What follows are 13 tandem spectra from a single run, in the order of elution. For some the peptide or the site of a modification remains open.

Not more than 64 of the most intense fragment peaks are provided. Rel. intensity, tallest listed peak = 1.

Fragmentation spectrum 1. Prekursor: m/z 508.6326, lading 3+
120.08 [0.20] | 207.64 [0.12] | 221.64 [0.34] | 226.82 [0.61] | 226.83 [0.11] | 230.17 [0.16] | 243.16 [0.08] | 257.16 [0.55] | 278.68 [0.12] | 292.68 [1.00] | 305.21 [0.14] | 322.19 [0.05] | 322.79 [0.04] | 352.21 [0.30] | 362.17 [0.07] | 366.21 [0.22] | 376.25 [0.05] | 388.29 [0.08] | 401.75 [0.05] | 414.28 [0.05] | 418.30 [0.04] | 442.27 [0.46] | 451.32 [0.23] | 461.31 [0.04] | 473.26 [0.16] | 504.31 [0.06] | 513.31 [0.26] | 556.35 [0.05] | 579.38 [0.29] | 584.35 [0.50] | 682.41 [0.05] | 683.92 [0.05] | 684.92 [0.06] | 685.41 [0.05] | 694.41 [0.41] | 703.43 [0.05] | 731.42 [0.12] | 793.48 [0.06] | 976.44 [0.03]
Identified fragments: 451.32 [y1 +K[TMTpro]], 579.38 [y3 +AG], 694.41 [y4 +D], 793.48 [y5 +V], 442.27 [b1 +[TMTpro]-H], 221.64 [b1^2], 513.31 [b2 +A], 257.16 [b2^2], 584.35 [b3 +A], 292.68 [b3^2], 731.42 [b4 +F], 366.21 [b4^2], 473.26 [b6^2 +VD], 414.28 [a1], 556.35 [a3], 362.17 [internal FVD], 120.08 [imm F], 305.21 [whole tag]
Candidate: [TMTpro]-HAAFVDAGK[TMTpro]
Posterior probability: 99%
Formula: C57[13C]14H112N14[15N]4O18 | Calculated mass: 1522.8753 Da | Intensity explained: 70% | Measured neutral mass: 1522.876 Da

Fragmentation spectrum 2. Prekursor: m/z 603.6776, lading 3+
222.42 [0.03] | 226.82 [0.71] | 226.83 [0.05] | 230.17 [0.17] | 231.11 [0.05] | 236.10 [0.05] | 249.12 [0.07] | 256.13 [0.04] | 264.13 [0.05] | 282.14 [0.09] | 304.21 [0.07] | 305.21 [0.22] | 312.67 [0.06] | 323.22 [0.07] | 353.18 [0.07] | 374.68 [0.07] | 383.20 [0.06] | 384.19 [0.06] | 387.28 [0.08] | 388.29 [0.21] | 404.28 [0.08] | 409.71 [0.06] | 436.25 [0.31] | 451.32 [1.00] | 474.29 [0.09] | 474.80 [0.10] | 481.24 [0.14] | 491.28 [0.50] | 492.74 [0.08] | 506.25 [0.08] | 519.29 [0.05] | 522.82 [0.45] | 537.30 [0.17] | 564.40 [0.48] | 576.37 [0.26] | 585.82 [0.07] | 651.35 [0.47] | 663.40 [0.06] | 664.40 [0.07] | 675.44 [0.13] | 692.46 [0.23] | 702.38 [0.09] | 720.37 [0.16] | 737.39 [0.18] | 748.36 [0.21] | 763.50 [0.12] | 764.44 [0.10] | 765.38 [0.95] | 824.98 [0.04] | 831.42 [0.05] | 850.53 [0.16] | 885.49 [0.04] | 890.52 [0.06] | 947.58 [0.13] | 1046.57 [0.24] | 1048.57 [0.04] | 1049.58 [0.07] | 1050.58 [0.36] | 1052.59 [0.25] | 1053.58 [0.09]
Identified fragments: 451.32 [y1 +K[TMTpro]], 564.40 [y2 +I], 692.46 [y3 +Q], 763.50 [y4 +A], 850.53 [y5 +S], 947.58 [y6 +P], 474.29 [y6^2], 522.82 [y7^2 +P], 436.25 [b1 +[TMTpro]-M], 537.30 [b2 +T], 651.35 [b3 +N], 765.38 [b4 +N], 675.44 [y3-17], 519.29 [b2-18], 748.36 [b4-17], 737.39 [a4], 256.13 [internal PSA], 264.13 [internal PPS-18], 282.14 [internal PPS], 353.18 [internal PPSA], 384.19 [internal PSAQ], 481.24 [internal PPSAQ], 305.21 [whole tag], 474.80 [y6^2 M+1]
Candidate: [TMTpro]-MTNNPPSAQIK[TMTpro]
Posterior probability: 99%
Formula: C66[13C]14H135N17[15N]4O23S | Calculated mass: 1808.0111 Da | Intensity explained: 56% | Measured neutral mass: 1808.011 Da

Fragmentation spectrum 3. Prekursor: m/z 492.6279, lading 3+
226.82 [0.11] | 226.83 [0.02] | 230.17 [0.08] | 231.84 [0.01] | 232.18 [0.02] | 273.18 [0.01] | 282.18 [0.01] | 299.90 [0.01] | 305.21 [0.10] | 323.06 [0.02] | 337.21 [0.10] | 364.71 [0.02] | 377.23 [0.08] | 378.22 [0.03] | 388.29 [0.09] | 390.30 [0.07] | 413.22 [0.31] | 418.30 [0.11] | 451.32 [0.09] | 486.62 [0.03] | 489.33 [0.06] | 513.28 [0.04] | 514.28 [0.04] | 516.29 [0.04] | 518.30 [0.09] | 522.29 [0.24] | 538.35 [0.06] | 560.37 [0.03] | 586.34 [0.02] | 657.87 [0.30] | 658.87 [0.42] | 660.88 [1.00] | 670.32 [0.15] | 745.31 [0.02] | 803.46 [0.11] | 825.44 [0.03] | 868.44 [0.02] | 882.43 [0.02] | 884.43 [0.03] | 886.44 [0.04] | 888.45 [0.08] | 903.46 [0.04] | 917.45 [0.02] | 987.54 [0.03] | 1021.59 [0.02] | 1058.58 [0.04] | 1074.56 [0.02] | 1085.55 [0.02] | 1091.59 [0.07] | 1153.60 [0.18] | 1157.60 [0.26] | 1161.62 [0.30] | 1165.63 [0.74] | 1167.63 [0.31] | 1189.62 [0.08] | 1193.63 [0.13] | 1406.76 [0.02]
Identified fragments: 451.32 [y1 +K[TMTpro]], 538.35 [y2 +S], 987.54 [y7], 1058.58 [y8 +A], 418.30 [b1 +[TMTpro]-I], 489.33 [b2 +A], 560.37 [b3 +A], 825.44 [b6 +GAD[Cation:Na]], 390.30 [a1], 486.62 [p-18^3], 305.21 [whole tag]
Candidate: [TMTpro]-IAAGADISK[TMTpro] with a sodium ion in place of a proton (+21.982 Da); the site is not settled
Posterior probability: 40%
Also possible: something unlisted (prob. 60%)
Measured neutral mass: 1474.862 Da

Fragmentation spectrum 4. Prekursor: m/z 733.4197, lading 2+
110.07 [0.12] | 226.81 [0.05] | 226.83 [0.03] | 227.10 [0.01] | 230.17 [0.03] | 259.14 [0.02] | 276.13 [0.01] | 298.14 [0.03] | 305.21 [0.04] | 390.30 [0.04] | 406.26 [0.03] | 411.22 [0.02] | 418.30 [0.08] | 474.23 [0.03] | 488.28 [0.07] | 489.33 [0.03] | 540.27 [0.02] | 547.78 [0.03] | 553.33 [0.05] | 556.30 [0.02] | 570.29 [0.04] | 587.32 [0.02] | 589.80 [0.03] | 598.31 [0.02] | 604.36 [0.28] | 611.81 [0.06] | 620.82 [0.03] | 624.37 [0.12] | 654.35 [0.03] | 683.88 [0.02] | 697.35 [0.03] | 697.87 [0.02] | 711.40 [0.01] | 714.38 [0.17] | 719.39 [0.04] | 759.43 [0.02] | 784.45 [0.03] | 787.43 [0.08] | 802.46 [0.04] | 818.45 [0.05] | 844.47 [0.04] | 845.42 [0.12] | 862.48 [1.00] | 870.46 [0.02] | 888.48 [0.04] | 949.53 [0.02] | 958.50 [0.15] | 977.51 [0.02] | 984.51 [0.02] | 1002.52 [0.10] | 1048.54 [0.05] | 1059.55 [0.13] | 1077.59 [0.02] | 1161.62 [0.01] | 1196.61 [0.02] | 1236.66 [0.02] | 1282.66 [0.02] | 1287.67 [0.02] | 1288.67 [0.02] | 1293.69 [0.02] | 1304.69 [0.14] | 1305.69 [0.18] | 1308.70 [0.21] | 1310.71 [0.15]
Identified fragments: 862.48 [y7], 977.51 [y8 +D], 1048.54 [y9 +A], 418.30 [b1 +[TMTpro]-L], 489.33 [b2 +A], 604.36 [b3 +D], 802.46 [b5 +PT], 949.53 [b6 +F], 1077.59 [b7 +Q], 259.14 [y2-17], 844.47 [y7-18], 784.45 [b5-18], 390.30 [a1], 474.23 [internal PTFQ], 587.32 [internal PTFQL], 305.21 [whole tag]
Candidate: [TMTpro]-LADPTFQLTR
Posterior probability: 99%
Formula: C60[13C]7H109N15[15N]2O19 | Calculated mass: 1464.8261 Da | Intensity explained: 39% | Measured neutral mass: 1464.825 Da

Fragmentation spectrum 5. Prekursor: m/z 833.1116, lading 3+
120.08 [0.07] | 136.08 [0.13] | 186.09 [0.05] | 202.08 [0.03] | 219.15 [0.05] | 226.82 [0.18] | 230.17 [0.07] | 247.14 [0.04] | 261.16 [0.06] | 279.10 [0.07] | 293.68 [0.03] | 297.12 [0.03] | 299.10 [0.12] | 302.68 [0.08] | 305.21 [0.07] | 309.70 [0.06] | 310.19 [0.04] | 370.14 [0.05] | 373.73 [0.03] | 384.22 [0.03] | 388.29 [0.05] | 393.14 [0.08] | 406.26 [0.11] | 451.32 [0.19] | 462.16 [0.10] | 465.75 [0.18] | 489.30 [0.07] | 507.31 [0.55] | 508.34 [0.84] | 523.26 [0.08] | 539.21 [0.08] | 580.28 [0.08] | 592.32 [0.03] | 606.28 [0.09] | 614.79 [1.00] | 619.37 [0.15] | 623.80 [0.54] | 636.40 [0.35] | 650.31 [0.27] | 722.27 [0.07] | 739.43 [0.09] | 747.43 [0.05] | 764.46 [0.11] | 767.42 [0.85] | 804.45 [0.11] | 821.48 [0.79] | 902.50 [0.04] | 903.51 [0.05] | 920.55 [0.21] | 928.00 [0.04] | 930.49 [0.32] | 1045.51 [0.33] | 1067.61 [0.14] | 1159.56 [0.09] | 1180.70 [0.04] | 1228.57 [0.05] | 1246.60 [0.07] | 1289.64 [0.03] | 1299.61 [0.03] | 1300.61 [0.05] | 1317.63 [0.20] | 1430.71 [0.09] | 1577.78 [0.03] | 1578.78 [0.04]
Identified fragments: 451.32 [y1 +K[TMTpro]], 508.34 [y2 +G], 636.40 [y3 +Q], 764.46 [y4 +Q], 821.48 [y5 +G], 920.55 [y6 +V], 1067.61 [y7 +F], 1180.70 [y8 +L], 406.26 [b1 +[TMTpro]-T], 507.31 [b2 +T], 767.42 [b4 +PY], 930.49 [b5 +Y], 1045.51 [b6 +D], 1159.56 [b7 +N], 1246.60 [b8 +S], 1317.63 [b9 +A], 1430.71 [b10 +L], 1577.78 [b11 +F], 619.37 [y3-17], 310.19 [y3-17^2], 747.43 [y4-17], 804.45 [y5-17], 903.51 [y6-17], 489.30 [b2-18], 1228.57 [b8-18], 1299.61 [b9-18], 739.43 [a4], 902.50 [a5], 1289.64 [a9], 186.09 [internal GQ], 202.08 [internal NS], 219.15 [internal FV-28], 247.14 [internal FV], 261.16 [internal LF], 279.10 [internal YD], 393.14 [internal YDN], 539.21 [internal PYYD], 120.08 [imm F], 136.08 [imm Y], 305.21 [whole tag], 1300.61 [b9-18 M+1], 1578.78 [b11 M+1]
Candidate: [TMTpro]-TTPYYDNSALFVGQQGK[TMTpro]
Posterior probability: 99%
Formula: C101[13C]14H175N23[15N]4O34 | Calculated mass: 2496.3146 Da | Intensity explained: 68% | Measured neutral mass: 2496.313 Da

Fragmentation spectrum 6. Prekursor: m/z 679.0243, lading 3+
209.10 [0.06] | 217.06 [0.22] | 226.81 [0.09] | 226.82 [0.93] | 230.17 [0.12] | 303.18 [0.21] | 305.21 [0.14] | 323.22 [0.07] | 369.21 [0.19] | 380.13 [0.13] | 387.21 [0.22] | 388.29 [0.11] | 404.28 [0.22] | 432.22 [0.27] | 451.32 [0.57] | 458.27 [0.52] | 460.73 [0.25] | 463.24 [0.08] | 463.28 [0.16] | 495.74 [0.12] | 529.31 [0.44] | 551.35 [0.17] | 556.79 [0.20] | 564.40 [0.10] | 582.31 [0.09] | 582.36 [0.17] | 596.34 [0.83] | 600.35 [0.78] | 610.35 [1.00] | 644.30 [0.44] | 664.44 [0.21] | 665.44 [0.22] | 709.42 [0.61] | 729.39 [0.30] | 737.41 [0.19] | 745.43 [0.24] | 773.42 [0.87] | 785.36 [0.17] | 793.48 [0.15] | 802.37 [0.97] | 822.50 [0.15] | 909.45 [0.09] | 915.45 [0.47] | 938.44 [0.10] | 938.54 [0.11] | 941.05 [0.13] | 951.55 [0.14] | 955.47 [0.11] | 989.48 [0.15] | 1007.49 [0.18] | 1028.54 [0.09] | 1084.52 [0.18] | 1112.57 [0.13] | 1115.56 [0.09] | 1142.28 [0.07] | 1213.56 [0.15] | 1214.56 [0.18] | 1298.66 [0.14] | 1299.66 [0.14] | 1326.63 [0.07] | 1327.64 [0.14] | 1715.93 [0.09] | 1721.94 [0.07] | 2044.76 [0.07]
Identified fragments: 458.27 [y4], 529.31 [y5 +A], 600.35 [y6 +A], 737.41 [y7 +H], 369.21 [y7^2], 955.47 [y8 +W[Dioxidation]], 1084.52 [y9 +E], 1213.56 [y10 +E], 1326.63 [y11 +L], 596.34 [b3 +[TMTpro]-GYA], 709.42 [b4 +L], 822.50 [b5 +L], 951.55 [b6 +E], 1298.66 [b8 +EW[Dioxidation]], 938.44 [y8-17], 305.21 [whole tag], 1214.56 [y10 M+1], 1299.66 [b8 M+1]
Candidate: [TMTpro]-GYALLEEW[Dioxidation]HAAPSVR
Posterior probability: 90%
Formula: C86[13C]7H140N22[15N]2O27 | Calculated mass: 2034.0495 Da | Intensity explained: 32% | Measured neutral mass: 2034.051 Da

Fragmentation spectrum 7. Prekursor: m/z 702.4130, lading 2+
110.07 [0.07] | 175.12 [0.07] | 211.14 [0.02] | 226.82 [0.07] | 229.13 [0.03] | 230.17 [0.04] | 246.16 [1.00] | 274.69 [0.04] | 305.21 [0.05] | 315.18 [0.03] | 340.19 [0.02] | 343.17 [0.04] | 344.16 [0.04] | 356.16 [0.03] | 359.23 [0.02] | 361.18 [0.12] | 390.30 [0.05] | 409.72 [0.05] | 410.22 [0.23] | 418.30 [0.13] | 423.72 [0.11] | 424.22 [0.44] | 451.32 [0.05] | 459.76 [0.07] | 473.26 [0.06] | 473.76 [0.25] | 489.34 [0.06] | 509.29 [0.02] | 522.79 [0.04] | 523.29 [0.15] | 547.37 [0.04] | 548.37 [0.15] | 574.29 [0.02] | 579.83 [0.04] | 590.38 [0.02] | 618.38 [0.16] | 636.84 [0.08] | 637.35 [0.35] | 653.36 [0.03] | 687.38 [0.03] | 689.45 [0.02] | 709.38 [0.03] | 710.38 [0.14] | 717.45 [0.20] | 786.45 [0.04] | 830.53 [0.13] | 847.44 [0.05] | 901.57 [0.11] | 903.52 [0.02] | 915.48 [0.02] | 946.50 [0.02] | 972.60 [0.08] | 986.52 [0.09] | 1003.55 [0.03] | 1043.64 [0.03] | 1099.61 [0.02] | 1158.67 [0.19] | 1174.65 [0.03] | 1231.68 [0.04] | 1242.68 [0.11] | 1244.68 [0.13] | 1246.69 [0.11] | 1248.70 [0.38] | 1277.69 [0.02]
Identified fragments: 175.12 [y1 +R], 246.16 [y2 +A], 361.18 [y3 +N[Deamidated]], 574.29 [y6 +AAA], 687.38 [y7 +L], 786.45 [y8 +V], 915.48 [y9 +E], 986.52 [y10 +A], 418.30 [b1 +[TMTpro]-L], 489.34 [b2 +A], 618.38 [b3 +E], 717.45 [b4 +V], 830.53 [b5 +L], 901.57 [b6 +A], 972.60 [b7 +A], 1043.64 [b8 +A], 1158.67 [b9 +N[Deamidated]], 229.13 [y2-17], 343.17 [y3-18], 344.16 [y3-17], 390.30 [a1], 590.38 [a3], 689.45 [a4], 305.21 [whole tag]
Candidate: [TMTpro]-LAEVLAAAN[Deamidated]AR
Posterior probability: 99%
Formula: C55[13C]7H107N15[15N]2O19 | Calculated mass: 1402.8105 Da | Intensity explained: 43% | Measured neutral mass: 1402.811 Da

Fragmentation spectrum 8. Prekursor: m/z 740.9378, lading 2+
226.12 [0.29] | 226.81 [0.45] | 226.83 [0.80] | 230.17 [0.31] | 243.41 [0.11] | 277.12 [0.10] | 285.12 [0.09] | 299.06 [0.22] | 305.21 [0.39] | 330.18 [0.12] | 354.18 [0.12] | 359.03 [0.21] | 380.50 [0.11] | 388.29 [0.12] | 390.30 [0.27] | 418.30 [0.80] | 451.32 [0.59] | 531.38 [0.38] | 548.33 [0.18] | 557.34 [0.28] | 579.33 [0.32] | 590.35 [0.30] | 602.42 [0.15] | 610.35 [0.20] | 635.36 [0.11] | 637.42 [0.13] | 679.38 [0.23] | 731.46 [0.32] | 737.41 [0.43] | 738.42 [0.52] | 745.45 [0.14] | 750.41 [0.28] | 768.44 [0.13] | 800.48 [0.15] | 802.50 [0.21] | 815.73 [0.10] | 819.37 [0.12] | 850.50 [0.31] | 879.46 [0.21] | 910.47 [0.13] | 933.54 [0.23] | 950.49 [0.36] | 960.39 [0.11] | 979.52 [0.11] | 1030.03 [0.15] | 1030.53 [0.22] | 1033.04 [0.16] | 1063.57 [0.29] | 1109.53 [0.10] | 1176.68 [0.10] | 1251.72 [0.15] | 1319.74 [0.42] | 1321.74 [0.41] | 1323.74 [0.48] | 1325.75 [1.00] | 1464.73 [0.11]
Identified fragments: 451.32 [y1 +K[TMTpro]], 548.33 [y2 +D[Dehydrated]], 679.38 [y3 +M], 750.41 [y4 +A], 879.46 [y5 +E], 950.49 [y6 +A], 1063.57 [y7 +I], 418.30 [b1 +[TMTpro]-L], 531.38 [b2 +I], 602.42 [b3 +A], 731.46 [b4 +E], 802.50 [b5 +A], 933.54 [b6 +M], 390.30 [a1], 305.21 [whole tag]
Candidate: [TMTpro]-LIAEAMD[Dehydrated]K[TMTpro]
Posterior probability: 90%
Formula: C54[13C]14H115N11[15N]4O18S | Calculated mass: 1479.8616 Da | Intensity explained: 33% | Measured neutral mass: 1479.861 Da

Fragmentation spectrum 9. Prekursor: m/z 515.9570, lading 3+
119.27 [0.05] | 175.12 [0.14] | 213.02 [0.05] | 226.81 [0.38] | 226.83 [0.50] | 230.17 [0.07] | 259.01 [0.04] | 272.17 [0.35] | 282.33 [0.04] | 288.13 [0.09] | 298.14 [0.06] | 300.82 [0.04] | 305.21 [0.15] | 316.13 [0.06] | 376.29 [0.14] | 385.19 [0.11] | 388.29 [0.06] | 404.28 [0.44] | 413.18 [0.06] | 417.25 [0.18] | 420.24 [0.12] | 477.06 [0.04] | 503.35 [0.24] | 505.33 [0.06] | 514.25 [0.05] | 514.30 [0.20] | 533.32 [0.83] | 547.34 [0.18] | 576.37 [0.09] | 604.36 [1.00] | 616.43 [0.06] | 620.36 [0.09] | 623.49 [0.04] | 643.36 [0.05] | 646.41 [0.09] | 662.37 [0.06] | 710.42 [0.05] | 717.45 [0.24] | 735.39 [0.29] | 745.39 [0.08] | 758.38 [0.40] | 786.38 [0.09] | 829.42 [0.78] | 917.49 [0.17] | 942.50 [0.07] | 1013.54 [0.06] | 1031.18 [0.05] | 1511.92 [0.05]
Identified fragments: 175.12 [y1 +R], 417.25 [y3 +IE], 514.30 [y4 +P], 758.38 [y6 +N[Ammonia-loss]F], 829.42 [y7 +A], 942.50 [y8 +L], 1013.54 [y9 +A], 404.28 [b1 +[TMTpro]-V], 533.32 [b2 +E], 604.36 [b3 +A], 717.45 [b4 +L], 643.36 [y5-18], 376.29 [a1], 505.33 [a2], 576.37 [a3], 316.13 [internal AN[Ammonia-loss]F], 413.18 [internal AN[Ammonia-loss]FP], 305.21 [whole tag]
Candidate: [TMTpro]-VEALAN[Ammonia-loss]FPIER
Posterior probability: 75%
Also possible: something unlisted (prob. 25%)
Measured neutral mass: 1544.849 Da

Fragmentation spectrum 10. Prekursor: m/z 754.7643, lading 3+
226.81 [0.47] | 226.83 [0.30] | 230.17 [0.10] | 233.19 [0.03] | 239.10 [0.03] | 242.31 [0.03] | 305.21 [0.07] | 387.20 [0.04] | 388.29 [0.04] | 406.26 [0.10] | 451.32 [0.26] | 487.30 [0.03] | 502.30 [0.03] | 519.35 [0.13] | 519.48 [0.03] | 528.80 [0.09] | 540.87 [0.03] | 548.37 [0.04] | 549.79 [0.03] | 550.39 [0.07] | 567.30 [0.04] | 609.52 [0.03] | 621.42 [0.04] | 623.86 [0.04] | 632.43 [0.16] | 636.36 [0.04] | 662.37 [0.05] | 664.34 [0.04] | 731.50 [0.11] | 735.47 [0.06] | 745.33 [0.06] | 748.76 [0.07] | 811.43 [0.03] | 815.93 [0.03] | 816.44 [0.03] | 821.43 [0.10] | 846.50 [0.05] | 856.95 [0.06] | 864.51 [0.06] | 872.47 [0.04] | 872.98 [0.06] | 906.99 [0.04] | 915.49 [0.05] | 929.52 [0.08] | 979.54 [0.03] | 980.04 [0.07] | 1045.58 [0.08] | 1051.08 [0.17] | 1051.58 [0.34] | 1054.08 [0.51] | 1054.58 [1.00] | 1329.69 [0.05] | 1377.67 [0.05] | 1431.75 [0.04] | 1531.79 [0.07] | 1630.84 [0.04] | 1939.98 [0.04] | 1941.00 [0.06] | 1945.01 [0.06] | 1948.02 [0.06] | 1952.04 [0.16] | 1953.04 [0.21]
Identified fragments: 451.32 [y1 +K[TMTpro]], 550.39 [y2 +V], 621.42 [y3 +A], 735.47 [y4 +N], 528.80 [y7^2 +AVE[Cation:Na]], 1329.69 [y10 +GSE], 1531.79 [y12 +TT], 1630.84 [y13 +V], 815.93 [y13^2], 872.47 [y14^2 +L], 406.26 [b1 +[TMTpro]-T], 519.35 [b2 +L], 632.43 [b3 +L], 731.50 [b4 +V], 748.76 [p-18^3], 305.21 [whole tag], 816.44 [y13^2 M+1], 872.98 [y14^2 M+1]
Candidate: [TMTpro]-TLLVTTGSEAVENAVK[TMTpro] with a sodium ion in place of a proton (+21.982 Da); the site is not settled
Posterior probability: 90%
Measured neutral mass: 2261.271 Da

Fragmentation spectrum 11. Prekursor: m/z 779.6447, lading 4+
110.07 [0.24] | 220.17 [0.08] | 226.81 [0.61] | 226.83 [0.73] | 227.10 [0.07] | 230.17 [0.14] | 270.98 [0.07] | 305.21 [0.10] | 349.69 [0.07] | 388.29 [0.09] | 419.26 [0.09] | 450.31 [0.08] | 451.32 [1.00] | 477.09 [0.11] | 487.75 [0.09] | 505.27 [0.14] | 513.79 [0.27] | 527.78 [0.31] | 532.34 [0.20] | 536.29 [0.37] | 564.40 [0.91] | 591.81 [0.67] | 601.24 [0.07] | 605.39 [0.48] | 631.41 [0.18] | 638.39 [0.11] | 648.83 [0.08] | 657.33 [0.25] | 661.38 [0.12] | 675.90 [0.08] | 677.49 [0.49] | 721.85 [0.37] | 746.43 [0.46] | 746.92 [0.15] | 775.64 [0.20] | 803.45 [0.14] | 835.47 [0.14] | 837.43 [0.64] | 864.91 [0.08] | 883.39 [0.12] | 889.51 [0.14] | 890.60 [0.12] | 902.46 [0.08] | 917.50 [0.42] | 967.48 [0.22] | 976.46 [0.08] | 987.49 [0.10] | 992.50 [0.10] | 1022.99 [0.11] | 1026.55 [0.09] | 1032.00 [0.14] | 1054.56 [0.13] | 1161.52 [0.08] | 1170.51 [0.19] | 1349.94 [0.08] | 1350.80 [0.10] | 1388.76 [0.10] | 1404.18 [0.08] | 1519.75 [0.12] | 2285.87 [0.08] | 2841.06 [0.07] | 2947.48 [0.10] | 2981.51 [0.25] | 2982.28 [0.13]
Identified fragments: none made
Candidate: none found
Measured neutral mass: 3114.550 Da

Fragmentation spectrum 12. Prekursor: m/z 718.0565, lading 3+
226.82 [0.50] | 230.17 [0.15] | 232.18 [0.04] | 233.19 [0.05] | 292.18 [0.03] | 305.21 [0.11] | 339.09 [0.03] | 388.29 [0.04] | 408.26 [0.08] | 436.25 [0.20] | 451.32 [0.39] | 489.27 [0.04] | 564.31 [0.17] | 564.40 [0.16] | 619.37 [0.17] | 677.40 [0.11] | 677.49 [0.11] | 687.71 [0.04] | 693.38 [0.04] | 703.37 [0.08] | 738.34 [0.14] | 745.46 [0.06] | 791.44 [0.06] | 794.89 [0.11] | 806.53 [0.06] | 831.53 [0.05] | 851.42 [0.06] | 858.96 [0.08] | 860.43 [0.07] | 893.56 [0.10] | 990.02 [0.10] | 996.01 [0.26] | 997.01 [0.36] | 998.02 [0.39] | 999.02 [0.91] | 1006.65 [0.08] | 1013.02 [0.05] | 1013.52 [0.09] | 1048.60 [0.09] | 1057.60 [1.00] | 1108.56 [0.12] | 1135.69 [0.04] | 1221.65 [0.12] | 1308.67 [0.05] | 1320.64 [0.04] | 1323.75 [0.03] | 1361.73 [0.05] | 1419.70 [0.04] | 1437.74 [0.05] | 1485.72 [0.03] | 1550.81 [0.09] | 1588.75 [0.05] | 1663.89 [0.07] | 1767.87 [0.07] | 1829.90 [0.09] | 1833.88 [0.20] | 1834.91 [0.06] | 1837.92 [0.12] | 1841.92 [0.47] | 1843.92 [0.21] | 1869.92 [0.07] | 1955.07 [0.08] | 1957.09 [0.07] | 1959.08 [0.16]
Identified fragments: 451.32 [y1 +K[TMTpro]], 564.40 [y2 +I], 677.49 [y3 +L], 1361.73 [y9], 858.96 [y12^2 +QLN], 436.25 [b1 +[TMTpro]-M], 564.31 [b2 +Q], 677.40 [b3 +L], 791.44 [b4 +N], 1108.56 [b7 +STE], 1221.65 [b8 +I], 1308.67 [b9 +S], 1588.75 [b11 +E[Cation:K]L], 408.26 [a1], 305.21 [whole tag]
Candidate: [TMTpro]-MQLNSTEISELIK[TMTpro] + a potassium ion in place of a proton (+37.956 Da) (site open)
Posterior probability: 90%
Measured neutral mass: 2151.148 Da

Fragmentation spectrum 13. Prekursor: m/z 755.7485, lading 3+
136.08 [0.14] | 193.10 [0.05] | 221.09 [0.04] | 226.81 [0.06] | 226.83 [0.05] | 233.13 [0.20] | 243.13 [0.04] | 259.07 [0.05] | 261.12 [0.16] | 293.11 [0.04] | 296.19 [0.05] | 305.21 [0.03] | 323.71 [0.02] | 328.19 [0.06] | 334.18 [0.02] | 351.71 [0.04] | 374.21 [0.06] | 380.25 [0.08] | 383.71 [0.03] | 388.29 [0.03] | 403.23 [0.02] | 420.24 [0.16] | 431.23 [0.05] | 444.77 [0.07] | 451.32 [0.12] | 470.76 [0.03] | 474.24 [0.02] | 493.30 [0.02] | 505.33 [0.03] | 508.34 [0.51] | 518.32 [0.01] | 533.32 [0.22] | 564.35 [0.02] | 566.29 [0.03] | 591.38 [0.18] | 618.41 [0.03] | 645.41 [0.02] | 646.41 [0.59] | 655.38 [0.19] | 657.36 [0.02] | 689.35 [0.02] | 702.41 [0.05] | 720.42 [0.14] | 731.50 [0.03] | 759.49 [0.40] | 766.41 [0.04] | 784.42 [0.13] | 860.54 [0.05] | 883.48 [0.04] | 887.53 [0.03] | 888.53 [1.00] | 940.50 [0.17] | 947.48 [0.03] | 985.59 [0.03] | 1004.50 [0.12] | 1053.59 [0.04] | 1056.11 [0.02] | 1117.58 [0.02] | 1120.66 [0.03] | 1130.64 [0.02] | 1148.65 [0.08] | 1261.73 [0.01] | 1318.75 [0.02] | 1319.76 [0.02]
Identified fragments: 451.32 [y1 +K[TMTpro]], 508.34 [y2 +G], 655.38 [y3 +M[Oxidation]], 328.19 [y3^2], 784.42 [y4 +E], 947.48 [y5 +Y], 474.24 [y5^2], 1004.50 [y6 +G], 1117.58 [y7 +L], 689.35 [y9^2 +PY], 420.24 [b1 +[TMTpro]-D], 533.32 [b2 +I], 646.41 [b3 +L], 759.49 [b4 +L], 888.53 [b5 +E], 985.59 [b6 +P], 1148.65 [b7 +Y], 1261.73 [b8 +L], 1318.75 [b9 +G], 591.38 [y3-64], 296.19 [y3-64^2], 720.42 [y4-64], 766.41 [y4-18], 383.71 [y4-18^2], 883.48 [y5-64], 940.50 [y6-64], 1053.59 [y7-64], 1130.64 [b7-18], 505.33 [a2], 618.41 [a3], 731.50 [a4], 860.54 [a5], 1120.66 [a7], 193.10 [internal GY-28], 221.09 [internal GY], 233.13 [internal PY-28], 243.13 [internal LE], 261.12 [internal PY], 293.11 [internal YE], 334.18 [internal YLG], 374.21 [internal PYL], 431.23 [internal PYLG], 136.08 [imm Y], 305.21 [whole tag], 1319.76 [b9 M+1]
Candidate: [TMTpro]-DILLEPYLGYEM[Oxidation]GK[TMTpro]
Posterior probability: 99%
Formula: C92[13C]14H167N17[15N]4O30S | Calculated mass: 2264.2260 Da | Intensity explained: 89% | Measured neutral mass: 2264.224 Da

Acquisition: The proteins were cleaved with trypsin. Measurements were performed with Orbitrap Fusion Lumos as the instrument.